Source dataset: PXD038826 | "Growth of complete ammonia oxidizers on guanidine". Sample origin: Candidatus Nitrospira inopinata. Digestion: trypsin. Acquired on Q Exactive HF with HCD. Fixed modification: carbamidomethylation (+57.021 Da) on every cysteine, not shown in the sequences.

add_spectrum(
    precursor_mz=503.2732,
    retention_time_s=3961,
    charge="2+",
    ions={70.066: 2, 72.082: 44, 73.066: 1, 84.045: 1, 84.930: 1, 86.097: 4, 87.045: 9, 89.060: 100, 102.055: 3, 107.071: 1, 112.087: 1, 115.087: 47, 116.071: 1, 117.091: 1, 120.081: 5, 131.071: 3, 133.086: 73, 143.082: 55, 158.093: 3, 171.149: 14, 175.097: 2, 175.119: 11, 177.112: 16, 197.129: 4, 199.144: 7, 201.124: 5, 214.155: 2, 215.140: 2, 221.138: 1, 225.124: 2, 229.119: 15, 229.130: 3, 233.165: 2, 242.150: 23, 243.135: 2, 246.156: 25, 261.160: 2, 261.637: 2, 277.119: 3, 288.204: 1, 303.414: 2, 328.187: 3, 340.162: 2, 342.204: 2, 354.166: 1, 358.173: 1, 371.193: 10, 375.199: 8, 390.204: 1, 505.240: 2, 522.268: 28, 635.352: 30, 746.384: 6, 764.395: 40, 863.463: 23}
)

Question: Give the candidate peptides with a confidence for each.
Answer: (+43.01)-VVELFEAR [strong, 85%]; else anything else [very weak, 15%]

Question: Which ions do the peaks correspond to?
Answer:
y1 175.119
y2 246.156
y3 375.199
y4 522.268
y4^2 261.637
y5 635.352
y6 764.395
y7 863.463
b1 143.082
b2 242.150
b3 371.193
y1-NH3 158.093
y2-NH3 229.130
y3-NH3 358.173
y4-NH3 505.240
y6-H2O 746.384
a1 115.087
a2 214.155
int VE-CO 201.124
int EL-CO 215.140
int EL-H2O 225.124
int VE 229.119
int LF-CO 233.165
int EL 243.135
int LF 261.160
int FE 277.119
int VEL 342.204
int ELF 390.204
V immonium 72.082
E-H2O immonium 84.045
L/I immonium 86.097
E immonium 102.055
R-NH3 immonium 112.087
F immonium 120.081

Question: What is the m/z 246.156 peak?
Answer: The ion y2 gives the peak at m/z 246.156; it corresponds to the last 2 residues (AR), charge 1+.

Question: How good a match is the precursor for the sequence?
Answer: Theoretical m/z = 503.2718, thus error = +2.7 ppm.